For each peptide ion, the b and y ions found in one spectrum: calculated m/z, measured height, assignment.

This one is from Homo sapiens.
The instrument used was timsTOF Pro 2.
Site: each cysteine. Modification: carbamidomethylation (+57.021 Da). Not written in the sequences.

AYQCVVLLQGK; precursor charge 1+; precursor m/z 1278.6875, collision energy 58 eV
657.429 [100][y6] 947.502 [94][b8] 834.418 [85][b7] 523.197 [71][b4] 622.265 [71][b5]
721.334 [65][b6] 558.361 [39][y5] 756.498 [38][y7] 445.277 [36][y4] 1075.560 [35][b9]
1132.582 [15][b10]

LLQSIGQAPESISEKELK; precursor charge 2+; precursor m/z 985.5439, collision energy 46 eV
1528.822 [100][y14] 1415.738 [96][y13] 555.350 [93][b5] 355.234 [82][b3] 1358.716 [77][y12]
733.409 [73][y6] 1230.658 [61][y11] 1615.854 [55][y15] 740.430 [52][b7] 1159.620 [39][y10]
442.266 [38][b4] 933.525 [20][y8] 646.377 [18][y5] 811.467 [18][b8]

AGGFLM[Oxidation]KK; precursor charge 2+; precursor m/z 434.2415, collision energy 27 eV
422.243 [100][y3] 535.327 [68][y4] 682.396 [65][y5] 796.439 [28][y7] 739.417 [20][y6]
275.208 [8][y2] 446.240 [8][b5]

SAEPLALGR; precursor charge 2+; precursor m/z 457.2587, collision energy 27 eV
626.398 [100][y6] 529.346 [39][y5] 755.441 [26][y7] 345.224 [26][y3] 416.262 [25][y4]

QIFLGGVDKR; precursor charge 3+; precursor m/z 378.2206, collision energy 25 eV
303.214 [100][y2] 316.180 [99][y6++] 259.158 [60][y4++] 418.241 [52][y3] 631.352 [47][y6]
744.436 [40][y7] 517.309 [34][y4] 372.722 [34][y7++] 446.256 [34][y8++] 242.150 [30][b2]
574.331 [15][y5]